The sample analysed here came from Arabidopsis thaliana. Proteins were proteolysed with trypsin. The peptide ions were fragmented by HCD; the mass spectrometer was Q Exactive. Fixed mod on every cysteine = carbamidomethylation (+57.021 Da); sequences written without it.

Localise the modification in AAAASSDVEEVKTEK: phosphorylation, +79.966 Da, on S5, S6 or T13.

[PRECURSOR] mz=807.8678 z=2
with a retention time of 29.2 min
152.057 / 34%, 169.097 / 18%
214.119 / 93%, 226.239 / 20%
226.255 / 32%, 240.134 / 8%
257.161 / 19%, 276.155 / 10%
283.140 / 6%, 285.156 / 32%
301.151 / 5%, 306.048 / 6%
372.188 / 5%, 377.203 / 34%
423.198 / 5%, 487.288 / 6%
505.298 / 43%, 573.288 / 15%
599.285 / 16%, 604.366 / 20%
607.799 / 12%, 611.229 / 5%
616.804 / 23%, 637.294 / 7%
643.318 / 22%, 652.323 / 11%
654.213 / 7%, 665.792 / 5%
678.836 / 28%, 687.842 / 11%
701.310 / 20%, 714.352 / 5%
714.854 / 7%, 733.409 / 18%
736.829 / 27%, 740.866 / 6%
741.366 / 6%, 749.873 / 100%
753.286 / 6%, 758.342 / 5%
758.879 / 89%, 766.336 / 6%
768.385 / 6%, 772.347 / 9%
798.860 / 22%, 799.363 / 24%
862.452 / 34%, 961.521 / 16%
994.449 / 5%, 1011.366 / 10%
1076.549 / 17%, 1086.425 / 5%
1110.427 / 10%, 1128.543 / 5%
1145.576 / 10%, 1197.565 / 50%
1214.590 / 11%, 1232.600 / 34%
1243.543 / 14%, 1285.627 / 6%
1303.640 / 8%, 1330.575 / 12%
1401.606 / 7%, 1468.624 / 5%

Looking at b5 at 372.188 and y10 at 1243.543, the match is with S6, not with S5. Checked against y3 at 377.203, y4 at 505.298 and y7 at 862.452: S6 fits, no fit for T13. The site is S6, and the peptide is written AAAASS(ph)DVEEVKTEK.

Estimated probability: 99%
What each peak is: b3 = 214.119, a4 = 257.161, y2 = 276.155, b4 = 285.156, int AAAS = 301.151, b5 = 372.188, y3 = 377.203, y4-H2O = 487.288, y4 = 505.298, y10-H3PO4++ = 573.288, y5 = 604.366, y11-H3PO4++ = 616.804, y12-H3PO4++ = 652.323, b7 = 654.213, y11++ = 665.792, y13-H3PO4++ = 687.842, y12++ = 701.310, y6 = 733.409, y13++ = 736.829, b8 = 753.286, parent-H3PO4++ = 758.879, y14++ = 772.347, parent-H2O++ = 798.860, parent-H2O++ 13C = 799.363, y7 = 862.452, y8 = 961.521, b10 = 1011.366, y9 = 1076.549, b11 = 1110.427, y10-H3PO4 = 1145.576, y11-H3PO4 = 1232.600, y10 = 1243.543, y12-H3PO4 = 1303.640, y11 = 1330.575, y12 = 1401.606, b14 = 1468.624